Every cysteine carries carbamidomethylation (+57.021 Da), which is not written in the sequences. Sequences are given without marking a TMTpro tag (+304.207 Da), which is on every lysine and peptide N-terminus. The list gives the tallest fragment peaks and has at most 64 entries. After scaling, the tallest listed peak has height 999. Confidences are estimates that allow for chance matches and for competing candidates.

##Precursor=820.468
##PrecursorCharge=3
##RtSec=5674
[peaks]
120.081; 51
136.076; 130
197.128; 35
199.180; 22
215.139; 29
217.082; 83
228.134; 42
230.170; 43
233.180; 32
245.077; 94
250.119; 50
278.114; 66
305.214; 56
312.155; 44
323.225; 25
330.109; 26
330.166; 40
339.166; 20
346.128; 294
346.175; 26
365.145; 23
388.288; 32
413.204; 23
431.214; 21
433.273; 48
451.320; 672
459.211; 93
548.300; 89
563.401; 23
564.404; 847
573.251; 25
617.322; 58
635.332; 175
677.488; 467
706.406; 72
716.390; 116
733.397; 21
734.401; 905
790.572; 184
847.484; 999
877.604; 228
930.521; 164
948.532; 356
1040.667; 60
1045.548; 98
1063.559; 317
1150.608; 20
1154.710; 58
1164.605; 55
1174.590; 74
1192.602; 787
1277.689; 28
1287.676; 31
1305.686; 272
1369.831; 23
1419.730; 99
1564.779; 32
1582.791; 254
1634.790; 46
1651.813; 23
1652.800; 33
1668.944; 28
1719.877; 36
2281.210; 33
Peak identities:
  451.320 y1
  564.404 y2
  677.488 y3
  790.572 y4
  877.604 y5
  1040.667 y6
  1154.710 y7
  433.273 b1
  548.300 b2
  635.332 b3
  734.401 b4
  847.484 b5
  948.532 b6
  1063.559 b7
  1192.602 b8
  1305.686 b9
  1419.730 b10
  1582.791 b11
  617.322 b3-H2O
  716.390 b4-H2O
  930.521 b6-H2O
  1045.548 b7-H2O
  1174.590 b8-H2O
  1287.676 b9-H2O
  1564.779 b11-H2O
  1651.813 b12-H2O
  1652.800 b12-NH3
  706.406 a4
  1164.605 a8
  1277.689 a9
  197.128 internal IT-H2O
  215.139 internal IT
  217.082 internal TD
  228.134 internal IN
  245.077 internal DE
  250.119 internal NY-CO
  278.114 internal NY
  312.155 internal ITD-H2O
  330.166 internal ITD
  365.145 internal NYS
  459.211 internal ITDE
  136.076 immonium Y
  305.214 tag ion
Possible sequences:
1. QDSVITDEINYSLILK	99%
Calculated monoisotopic mass: 2458.3816 Da | Bonds covered: 15 of 15 | Source protein: Glutamate--cysteine ligase catalytic subunit (Gclc, P19468) | Measured neutral mass: 2458.382 Da | Stretches of unproven order: none

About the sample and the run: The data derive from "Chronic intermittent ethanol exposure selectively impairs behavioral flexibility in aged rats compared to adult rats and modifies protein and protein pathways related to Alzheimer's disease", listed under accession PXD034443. The sample originates from Rattus norvegicus. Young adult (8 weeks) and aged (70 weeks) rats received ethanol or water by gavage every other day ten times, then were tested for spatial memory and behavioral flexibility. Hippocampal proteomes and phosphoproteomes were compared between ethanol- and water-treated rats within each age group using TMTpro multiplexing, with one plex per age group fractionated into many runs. Conditions of this sample: material: hippocampus; time: aged (70 weeks old at start); tmt mix: ethanol gavage and water gavage rats; fraction: 1. The enzyme used for digestion was trypsin. Analysis was carried out on Q Exactive HF.